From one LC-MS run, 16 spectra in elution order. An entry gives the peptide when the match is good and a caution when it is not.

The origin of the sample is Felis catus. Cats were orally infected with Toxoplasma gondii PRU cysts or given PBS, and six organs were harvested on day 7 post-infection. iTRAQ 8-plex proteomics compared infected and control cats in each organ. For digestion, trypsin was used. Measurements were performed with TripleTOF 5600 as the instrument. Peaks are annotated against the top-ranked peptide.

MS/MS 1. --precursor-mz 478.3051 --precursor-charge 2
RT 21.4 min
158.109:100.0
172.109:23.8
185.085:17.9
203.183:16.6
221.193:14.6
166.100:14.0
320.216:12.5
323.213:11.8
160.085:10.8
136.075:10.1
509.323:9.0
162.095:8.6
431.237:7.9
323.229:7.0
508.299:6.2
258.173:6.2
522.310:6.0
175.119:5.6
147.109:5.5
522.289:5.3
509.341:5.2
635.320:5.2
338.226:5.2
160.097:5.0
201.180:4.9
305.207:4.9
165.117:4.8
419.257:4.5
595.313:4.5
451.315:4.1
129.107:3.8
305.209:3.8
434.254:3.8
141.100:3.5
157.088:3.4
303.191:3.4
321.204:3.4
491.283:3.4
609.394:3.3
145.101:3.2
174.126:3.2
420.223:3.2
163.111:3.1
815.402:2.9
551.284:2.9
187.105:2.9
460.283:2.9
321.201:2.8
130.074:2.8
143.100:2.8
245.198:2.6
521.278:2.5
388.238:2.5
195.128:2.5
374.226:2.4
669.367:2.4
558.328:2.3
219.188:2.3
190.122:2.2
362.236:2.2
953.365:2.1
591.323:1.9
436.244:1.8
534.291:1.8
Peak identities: -
First choice: none found
Precursor neutral mass: 954.596 Da

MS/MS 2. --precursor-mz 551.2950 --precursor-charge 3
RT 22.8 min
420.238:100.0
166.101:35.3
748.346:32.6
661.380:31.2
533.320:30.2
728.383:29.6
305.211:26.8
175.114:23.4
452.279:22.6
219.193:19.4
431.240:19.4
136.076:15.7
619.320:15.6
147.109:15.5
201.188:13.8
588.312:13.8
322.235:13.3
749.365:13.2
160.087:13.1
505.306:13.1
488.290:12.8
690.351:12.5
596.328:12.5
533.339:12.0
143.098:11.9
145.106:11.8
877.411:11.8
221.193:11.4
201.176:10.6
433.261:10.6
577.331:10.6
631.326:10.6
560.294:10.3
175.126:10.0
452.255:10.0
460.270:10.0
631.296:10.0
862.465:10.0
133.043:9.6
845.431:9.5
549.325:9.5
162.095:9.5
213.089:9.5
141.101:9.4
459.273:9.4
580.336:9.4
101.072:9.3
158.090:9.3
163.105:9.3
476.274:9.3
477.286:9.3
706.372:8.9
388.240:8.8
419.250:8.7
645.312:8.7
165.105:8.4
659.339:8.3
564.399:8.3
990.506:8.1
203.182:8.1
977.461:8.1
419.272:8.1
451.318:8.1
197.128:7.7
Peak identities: 431.240: y4 | 560.294: y5 | 631.326: y6 | 728.383: y7 | 452.279: b1 | 580.336: b2 | 158.090: y1-NH3 | 706.372: b4-H2O | 101.072: Imm-Q
First choice: [+304.2054]-FQGSSLPAEAANR
Chance of being right: 65%
Runners-up: none in contention
Precursor neutral mass: 1650.863 Da

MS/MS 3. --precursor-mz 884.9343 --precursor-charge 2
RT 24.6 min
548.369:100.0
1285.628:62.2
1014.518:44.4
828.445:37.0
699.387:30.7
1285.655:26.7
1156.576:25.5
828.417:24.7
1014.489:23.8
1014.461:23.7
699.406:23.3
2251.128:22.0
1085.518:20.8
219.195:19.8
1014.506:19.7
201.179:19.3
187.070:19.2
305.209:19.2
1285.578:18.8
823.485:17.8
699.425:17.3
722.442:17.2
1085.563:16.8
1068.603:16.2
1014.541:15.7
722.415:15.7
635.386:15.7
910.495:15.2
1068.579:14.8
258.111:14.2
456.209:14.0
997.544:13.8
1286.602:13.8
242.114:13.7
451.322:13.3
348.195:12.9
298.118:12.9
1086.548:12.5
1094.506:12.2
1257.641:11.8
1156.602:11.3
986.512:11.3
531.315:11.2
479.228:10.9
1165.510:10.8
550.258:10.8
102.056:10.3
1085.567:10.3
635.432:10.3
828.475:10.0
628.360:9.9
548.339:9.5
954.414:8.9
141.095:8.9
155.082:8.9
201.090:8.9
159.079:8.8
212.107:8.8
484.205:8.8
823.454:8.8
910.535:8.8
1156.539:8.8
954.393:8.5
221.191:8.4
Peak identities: -
First choice: none found
Precursor neutral mass: 1767.854 Da

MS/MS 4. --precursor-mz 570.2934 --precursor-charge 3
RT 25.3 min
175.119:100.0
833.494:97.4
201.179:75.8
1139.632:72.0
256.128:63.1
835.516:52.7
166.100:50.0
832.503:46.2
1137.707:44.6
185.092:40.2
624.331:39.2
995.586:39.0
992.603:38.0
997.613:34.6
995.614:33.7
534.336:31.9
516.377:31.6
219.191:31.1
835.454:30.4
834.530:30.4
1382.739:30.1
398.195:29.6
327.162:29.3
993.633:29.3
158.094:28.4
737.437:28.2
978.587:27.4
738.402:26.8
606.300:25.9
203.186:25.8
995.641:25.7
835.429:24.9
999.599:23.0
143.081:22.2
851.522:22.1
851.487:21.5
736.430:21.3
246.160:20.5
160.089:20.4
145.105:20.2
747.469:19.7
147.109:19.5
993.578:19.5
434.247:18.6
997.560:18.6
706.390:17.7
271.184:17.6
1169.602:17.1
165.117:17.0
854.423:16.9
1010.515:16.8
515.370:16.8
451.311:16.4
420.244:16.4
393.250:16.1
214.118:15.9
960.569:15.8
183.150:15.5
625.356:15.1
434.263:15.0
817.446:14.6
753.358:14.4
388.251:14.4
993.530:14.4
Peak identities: -
First choice: none found
Precursor neutral mass: 1707.858 Da

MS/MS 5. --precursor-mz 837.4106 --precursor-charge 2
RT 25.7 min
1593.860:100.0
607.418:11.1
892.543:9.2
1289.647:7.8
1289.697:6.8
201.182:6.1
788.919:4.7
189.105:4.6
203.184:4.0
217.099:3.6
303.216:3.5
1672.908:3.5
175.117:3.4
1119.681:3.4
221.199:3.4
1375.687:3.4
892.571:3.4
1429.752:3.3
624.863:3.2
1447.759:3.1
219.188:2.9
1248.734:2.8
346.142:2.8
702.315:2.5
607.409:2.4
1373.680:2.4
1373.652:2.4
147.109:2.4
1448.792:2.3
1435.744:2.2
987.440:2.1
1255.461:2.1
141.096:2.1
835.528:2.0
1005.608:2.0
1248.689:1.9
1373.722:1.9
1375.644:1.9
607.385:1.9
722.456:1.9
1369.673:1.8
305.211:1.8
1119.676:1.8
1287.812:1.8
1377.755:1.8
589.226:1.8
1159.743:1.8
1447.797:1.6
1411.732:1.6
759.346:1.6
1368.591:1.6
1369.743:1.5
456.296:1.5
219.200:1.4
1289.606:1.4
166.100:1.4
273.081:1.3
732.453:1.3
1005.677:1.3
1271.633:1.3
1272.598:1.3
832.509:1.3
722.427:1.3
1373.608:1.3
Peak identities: -
First choice: none found
Precursor neutral mass: 1672.807 Da

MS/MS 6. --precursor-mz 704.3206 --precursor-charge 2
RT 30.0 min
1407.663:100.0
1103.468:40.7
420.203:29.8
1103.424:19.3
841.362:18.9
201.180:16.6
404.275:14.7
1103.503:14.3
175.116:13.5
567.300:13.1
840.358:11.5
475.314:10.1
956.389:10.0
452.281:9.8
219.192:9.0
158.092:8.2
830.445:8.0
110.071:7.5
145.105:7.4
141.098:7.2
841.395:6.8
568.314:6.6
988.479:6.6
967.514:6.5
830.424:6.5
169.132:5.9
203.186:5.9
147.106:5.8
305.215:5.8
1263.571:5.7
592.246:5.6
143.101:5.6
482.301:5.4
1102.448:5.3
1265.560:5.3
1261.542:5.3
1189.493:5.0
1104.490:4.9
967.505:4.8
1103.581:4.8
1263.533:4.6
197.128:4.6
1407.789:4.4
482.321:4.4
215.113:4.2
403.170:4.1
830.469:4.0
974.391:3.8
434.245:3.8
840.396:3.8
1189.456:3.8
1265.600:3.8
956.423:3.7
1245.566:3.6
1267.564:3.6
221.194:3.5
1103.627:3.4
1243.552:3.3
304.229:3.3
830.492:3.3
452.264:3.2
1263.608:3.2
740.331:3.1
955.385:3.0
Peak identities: -
First choice: none found
Precursor neutral mass: 1406.627 Da

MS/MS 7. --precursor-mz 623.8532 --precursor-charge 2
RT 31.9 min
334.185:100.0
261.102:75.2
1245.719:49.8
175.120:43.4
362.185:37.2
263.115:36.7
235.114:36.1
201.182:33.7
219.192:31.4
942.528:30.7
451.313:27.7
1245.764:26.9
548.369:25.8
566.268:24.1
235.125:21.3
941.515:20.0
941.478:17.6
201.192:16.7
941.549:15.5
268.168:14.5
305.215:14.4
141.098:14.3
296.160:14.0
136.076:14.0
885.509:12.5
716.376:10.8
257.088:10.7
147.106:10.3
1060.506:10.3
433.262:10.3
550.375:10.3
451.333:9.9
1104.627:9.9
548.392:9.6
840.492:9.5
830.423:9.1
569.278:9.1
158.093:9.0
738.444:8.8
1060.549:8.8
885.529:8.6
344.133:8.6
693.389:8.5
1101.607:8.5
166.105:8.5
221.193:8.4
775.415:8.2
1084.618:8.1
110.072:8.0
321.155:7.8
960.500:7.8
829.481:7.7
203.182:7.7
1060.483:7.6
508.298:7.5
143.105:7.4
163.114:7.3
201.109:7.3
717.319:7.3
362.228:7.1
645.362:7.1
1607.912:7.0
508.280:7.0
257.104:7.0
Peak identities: -
First choice: none found
Precursor neutral mass: 1245.692 Da

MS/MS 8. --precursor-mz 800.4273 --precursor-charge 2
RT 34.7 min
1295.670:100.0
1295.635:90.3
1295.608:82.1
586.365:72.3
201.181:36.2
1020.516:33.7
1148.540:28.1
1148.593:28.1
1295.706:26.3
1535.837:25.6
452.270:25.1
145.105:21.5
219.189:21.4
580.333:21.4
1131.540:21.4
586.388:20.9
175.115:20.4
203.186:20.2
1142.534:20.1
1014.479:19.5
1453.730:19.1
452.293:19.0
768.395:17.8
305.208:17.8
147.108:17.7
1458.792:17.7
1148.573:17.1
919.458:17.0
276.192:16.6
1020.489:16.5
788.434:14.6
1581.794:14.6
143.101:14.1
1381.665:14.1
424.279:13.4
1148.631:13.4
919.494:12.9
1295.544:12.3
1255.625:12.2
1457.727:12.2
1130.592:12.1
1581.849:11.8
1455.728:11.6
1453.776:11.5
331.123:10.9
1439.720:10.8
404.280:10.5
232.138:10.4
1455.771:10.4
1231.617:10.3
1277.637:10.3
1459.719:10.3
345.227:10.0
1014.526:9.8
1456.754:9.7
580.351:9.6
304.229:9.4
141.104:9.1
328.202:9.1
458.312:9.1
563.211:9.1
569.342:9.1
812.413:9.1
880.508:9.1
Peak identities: -
First choice: none found
Precursor neutral mass: 1598.840 Da

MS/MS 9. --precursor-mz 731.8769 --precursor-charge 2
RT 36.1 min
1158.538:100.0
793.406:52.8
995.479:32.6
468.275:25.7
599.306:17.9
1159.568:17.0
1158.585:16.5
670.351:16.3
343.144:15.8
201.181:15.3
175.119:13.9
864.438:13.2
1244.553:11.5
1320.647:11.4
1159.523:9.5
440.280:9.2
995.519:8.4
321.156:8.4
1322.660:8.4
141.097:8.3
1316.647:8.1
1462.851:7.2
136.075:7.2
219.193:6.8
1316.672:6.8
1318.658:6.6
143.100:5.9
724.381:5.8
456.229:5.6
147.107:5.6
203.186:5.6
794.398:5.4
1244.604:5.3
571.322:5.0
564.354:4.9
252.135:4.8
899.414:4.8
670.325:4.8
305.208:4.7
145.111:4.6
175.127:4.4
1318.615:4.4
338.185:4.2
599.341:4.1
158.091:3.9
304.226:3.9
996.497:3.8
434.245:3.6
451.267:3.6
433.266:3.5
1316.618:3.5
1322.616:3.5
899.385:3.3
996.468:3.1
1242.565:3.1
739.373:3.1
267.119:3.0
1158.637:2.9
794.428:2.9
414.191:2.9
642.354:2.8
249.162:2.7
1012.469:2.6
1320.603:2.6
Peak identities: -
First choice: not identified
Precursor neutral mass: 1461.739 Da

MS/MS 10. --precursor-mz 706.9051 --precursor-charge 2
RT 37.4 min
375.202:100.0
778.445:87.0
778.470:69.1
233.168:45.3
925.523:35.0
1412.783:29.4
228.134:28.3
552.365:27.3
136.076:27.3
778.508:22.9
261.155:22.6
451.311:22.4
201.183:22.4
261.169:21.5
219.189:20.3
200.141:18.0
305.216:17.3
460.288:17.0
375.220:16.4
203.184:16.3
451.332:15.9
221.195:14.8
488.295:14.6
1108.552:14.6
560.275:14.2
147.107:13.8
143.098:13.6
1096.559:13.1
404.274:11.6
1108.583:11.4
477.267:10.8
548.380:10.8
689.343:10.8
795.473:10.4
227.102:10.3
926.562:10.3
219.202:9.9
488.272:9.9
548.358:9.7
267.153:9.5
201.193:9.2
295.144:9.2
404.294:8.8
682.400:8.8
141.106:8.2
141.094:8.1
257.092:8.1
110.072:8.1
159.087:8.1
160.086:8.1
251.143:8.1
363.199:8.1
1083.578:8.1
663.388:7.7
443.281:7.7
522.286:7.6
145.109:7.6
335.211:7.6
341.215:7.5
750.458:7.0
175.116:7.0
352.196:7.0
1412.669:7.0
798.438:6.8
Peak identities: -
First choice: no reliable match
Precursor neutral mass: 1411.796 Da

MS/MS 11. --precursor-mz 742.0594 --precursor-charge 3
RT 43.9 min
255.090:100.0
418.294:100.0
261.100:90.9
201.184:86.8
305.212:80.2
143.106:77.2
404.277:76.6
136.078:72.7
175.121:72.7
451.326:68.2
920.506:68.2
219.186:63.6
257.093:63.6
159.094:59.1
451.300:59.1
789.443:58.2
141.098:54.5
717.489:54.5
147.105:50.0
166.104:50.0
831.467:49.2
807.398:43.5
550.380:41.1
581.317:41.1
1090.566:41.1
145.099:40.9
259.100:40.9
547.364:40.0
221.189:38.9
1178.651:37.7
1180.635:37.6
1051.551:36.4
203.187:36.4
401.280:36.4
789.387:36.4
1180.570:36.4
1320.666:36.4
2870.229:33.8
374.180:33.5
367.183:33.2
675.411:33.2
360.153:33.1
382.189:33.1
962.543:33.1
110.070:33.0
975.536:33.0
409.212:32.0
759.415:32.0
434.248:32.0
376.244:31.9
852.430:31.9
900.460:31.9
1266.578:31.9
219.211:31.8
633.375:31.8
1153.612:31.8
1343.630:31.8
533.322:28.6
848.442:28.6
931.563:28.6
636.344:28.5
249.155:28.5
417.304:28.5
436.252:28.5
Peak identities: -
First choice: unknown
Precursor neutral mass: 2223.156 Da

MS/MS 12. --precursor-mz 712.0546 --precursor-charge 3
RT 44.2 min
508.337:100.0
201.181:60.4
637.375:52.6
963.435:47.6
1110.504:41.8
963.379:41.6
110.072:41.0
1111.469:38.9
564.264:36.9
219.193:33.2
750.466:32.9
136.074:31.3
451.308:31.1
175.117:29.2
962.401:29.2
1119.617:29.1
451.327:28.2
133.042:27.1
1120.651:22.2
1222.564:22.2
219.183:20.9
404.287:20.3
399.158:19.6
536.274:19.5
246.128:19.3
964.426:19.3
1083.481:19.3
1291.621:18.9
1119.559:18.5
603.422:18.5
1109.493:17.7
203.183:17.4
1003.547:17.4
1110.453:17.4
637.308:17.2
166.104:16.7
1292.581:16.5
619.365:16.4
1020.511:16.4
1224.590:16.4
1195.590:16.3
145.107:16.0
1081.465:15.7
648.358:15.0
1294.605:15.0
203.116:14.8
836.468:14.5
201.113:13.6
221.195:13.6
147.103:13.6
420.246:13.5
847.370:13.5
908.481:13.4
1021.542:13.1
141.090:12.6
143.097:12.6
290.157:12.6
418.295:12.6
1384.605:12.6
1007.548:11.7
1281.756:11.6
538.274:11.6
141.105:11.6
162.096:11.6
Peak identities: -
First choice: unidentified
Precursor neutral mass: 2133.142 Da

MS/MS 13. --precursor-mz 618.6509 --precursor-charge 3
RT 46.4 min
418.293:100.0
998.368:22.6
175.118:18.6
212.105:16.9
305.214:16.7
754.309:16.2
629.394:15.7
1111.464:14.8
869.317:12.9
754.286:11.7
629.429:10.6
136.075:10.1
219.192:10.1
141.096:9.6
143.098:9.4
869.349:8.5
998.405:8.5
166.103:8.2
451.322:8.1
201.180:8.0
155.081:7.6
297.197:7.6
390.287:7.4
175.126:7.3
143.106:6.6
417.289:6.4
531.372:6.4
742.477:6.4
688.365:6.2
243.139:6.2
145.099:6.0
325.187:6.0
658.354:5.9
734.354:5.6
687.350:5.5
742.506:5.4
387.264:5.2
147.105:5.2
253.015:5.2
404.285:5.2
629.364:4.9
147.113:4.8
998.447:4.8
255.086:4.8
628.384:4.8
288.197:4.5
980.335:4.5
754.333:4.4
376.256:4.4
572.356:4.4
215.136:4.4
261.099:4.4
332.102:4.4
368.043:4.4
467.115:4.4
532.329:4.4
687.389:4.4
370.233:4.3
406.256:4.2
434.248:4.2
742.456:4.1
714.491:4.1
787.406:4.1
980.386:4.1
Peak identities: -
First choice: unassigned
Precursor neutral mass: 1852.931 Da

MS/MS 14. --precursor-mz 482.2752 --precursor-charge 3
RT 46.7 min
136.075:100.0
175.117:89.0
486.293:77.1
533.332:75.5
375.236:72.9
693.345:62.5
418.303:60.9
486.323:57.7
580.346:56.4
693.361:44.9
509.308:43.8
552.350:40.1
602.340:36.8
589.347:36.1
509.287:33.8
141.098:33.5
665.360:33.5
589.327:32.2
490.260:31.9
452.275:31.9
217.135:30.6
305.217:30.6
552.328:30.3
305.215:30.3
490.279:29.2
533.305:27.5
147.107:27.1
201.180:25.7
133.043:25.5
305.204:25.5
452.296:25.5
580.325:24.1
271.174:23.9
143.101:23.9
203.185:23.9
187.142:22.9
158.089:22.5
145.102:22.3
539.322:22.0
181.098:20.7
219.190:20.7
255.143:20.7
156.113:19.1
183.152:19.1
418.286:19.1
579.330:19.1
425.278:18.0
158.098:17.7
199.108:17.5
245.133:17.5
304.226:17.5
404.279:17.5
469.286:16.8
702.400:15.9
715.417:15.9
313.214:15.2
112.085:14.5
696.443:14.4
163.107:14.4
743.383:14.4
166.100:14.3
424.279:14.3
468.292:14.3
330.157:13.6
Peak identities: 175.117: y1 | 375.236: y3 | 490.260: y4 | 589.327: y5 | 452.275: b1 | 509.308: b2 | 580.346: b3 | 271.174: y2-NH3 | 424.279: a1 | 552.350: a3 | 112.085: Imm-R-NH3 | 136.075: Imm-Y
First choice: [+304.2054]-FGAYIVDSLR
Chance of being right: 85%
Runners-up: none in contention
Chemical formula: C60[13C]7H105N16[15N]O18 | Bond coverage: 7 of 9 | Precursor neutral mass: 1443.804 Da

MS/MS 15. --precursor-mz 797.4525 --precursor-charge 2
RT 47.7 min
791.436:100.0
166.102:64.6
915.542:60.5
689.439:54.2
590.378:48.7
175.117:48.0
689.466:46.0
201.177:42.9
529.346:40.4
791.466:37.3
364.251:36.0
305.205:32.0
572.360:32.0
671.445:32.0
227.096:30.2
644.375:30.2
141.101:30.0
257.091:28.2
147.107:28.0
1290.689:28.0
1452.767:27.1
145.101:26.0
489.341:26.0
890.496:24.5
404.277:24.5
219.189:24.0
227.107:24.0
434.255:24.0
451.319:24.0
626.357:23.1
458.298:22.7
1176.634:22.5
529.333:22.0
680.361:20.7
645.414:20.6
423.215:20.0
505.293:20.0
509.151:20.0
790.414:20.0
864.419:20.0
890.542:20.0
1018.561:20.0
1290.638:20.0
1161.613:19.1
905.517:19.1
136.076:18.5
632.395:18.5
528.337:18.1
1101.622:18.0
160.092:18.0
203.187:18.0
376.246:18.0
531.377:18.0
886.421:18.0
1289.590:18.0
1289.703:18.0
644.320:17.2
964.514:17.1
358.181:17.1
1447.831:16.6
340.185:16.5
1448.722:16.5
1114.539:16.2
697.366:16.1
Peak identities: -
First choice: not identified
Precursor neutral mass: 1592.890 Da

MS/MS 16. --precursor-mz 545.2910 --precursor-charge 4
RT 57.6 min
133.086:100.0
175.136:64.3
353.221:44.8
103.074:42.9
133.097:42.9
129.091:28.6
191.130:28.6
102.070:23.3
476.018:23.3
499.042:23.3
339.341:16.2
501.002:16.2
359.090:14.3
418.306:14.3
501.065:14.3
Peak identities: -
First choice: [+304.2054]-SLSIQVAGSC[+57.0215]AMMSK[+304.2054]
Chance of being right: 40%
Runners-up: none in contention
Precursor neutral mass: 2177.135 Da